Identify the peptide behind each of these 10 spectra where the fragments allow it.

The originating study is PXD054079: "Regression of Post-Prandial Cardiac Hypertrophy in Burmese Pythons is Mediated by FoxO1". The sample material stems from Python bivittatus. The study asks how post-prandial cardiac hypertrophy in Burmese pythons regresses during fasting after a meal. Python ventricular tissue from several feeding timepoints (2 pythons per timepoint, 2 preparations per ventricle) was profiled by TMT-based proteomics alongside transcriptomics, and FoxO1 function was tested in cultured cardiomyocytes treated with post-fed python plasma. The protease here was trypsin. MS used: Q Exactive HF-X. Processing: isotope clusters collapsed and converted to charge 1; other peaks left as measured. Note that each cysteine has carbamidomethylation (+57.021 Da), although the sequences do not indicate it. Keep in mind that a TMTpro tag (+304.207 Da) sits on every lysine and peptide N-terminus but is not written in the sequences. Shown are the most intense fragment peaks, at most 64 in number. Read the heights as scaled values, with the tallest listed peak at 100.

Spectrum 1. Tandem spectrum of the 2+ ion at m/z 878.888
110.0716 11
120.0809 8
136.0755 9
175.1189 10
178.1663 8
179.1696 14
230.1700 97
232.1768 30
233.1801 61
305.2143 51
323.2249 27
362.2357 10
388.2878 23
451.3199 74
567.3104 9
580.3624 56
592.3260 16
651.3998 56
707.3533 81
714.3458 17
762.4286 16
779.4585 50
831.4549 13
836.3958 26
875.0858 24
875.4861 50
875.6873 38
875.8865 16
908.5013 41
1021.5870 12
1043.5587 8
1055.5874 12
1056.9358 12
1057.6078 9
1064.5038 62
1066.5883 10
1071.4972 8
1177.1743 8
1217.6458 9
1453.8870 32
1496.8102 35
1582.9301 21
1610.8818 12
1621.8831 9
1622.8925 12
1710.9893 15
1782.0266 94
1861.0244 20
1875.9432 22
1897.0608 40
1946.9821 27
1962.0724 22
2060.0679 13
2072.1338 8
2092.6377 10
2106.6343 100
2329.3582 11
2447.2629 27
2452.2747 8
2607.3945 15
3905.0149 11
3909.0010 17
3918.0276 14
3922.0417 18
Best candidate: not identified

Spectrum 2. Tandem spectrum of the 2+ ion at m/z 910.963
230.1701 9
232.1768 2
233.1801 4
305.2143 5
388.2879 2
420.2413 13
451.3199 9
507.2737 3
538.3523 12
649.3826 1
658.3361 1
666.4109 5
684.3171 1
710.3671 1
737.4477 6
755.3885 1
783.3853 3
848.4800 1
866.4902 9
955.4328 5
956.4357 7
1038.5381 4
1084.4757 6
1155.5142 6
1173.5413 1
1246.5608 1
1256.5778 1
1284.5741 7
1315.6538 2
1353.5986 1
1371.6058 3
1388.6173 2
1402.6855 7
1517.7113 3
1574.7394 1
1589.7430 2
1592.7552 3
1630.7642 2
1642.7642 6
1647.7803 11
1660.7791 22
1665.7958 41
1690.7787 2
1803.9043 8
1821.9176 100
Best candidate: unknown

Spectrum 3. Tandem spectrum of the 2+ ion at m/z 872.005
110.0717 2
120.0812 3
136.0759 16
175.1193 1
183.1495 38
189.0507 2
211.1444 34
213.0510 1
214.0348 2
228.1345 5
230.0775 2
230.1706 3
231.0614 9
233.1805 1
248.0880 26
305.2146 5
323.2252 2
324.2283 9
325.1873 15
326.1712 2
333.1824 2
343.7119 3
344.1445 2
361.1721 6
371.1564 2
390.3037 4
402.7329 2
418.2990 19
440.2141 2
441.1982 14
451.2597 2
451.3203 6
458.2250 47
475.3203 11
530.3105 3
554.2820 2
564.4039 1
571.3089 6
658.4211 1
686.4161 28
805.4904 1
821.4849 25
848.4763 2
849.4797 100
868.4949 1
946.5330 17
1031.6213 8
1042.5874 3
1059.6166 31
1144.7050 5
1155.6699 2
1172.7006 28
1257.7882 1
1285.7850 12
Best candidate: no confident match

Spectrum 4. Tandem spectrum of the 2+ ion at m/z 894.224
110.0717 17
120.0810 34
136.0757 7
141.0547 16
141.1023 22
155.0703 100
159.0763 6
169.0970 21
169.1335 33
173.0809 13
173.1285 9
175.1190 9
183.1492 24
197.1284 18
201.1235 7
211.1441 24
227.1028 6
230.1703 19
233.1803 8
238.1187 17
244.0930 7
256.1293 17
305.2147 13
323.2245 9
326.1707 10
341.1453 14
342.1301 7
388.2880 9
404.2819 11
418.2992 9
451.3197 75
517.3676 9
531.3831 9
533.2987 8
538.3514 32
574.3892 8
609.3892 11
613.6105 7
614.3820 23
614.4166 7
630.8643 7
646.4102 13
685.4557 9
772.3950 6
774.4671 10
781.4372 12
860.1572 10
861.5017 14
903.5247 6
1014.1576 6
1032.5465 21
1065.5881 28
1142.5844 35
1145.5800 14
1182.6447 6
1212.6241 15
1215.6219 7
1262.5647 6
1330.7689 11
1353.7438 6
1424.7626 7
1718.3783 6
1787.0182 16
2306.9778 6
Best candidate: no reliable match

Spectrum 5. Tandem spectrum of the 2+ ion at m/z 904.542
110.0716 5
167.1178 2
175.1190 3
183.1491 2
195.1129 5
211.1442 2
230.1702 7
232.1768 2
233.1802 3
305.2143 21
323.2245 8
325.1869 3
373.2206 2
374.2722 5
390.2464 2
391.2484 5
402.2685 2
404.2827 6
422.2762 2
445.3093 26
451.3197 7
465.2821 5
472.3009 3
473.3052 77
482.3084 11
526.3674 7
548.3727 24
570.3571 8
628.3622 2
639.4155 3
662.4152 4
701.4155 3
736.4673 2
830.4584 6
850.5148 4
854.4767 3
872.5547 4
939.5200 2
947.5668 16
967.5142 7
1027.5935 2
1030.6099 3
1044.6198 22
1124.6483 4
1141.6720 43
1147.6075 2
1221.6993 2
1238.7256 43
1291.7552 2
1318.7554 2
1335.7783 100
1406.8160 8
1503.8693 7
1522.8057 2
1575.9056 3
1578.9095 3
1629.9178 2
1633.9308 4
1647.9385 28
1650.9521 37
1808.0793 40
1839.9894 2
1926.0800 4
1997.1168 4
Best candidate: not identified

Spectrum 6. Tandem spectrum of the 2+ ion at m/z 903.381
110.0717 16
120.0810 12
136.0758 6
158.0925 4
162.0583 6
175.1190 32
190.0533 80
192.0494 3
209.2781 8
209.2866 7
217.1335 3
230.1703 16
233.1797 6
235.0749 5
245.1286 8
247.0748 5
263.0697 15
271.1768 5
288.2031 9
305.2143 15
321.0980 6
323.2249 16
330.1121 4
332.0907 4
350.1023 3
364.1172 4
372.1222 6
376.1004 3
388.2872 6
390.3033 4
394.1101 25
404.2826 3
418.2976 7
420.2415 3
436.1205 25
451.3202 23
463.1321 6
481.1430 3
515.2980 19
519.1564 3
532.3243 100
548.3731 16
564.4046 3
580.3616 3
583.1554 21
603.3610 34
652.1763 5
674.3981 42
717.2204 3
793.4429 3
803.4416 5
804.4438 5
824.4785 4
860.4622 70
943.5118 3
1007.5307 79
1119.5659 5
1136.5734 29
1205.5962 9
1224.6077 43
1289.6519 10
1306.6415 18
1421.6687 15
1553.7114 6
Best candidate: no peptide assigned

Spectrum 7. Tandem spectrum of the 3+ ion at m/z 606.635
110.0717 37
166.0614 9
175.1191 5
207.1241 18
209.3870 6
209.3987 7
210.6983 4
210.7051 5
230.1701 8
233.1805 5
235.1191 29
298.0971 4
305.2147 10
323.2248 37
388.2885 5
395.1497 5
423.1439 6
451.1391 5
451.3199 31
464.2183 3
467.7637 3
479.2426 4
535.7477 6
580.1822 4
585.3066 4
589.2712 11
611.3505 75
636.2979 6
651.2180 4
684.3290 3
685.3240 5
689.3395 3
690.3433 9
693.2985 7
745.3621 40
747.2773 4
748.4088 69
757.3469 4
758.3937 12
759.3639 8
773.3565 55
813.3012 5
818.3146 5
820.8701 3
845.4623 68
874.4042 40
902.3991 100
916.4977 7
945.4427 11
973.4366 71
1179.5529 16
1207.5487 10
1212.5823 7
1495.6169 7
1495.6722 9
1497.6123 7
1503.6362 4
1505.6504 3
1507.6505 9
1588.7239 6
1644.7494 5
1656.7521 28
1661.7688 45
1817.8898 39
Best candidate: MFDYQAM[Oxidation]CK
Reliability: very low
Fragment assignments:
305.21: tag ion
451.32: y1
479.24: y5++
611.35: y2
758.39: y3
1179.55: a7
1207.55: b7
1817.89: precursor

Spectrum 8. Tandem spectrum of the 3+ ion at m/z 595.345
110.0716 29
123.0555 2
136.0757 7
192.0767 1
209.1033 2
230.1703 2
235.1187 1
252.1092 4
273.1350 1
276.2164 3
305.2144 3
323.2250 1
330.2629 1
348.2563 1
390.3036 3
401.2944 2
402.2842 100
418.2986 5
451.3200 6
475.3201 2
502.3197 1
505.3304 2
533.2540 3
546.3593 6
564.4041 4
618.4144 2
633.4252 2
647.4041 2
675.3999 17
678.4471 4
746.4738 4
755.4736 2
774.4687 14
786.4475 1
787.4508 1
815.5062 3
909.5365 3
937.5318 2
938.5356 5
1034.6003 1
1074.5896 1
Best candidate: unknown

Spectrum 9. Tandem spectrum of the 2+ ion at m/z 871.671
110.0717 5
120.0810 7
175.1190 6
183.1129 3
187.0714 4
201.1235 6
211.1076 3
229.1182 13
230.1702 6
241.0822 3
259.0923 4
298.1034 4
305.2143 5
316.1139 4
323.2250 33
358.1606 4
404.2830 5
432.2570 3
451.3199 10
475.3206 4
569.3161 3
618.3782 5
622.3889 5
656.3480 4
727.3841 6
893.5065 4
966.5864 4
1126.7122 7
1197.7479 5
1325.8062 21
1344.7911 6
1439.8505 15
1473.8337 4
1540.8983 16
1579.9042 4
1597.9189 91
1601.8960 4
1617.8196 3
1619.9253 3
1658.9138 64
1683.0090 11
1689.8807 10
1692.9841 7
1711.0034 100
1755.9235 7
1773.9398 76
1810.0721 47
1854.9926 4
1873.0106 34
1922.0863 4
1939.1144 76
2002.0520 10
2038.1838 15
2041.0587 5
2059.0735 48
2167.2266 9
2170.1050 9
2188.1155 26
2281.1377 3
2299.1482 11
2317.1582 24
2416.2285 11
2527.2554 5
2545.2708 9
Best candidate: no peptide assigned

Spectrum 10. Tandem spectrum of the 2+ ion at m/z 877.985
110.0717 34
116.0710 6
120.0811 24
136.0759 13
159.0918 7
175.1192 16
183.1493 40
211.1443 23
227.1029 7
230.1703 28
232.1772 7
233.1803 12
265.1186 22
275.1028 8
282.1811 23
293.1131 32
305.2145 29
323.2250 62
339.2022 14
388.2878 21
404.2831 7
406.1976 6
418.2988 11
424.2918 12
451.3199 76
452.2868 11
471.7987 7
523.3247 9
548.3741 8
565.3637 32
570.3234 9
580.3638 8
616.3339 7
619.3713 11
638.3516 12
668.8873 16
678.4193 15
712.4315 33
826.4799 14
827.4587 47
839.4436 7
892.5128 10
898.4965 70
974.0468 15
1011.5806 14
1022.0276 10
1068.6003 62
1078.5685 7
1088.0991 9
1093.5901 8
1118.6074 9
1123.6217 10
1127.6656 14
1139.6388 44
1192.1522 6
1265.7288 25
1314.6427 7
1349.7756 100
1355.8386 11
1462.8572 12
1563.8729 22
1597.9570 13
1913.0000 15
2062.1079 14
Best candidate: not identified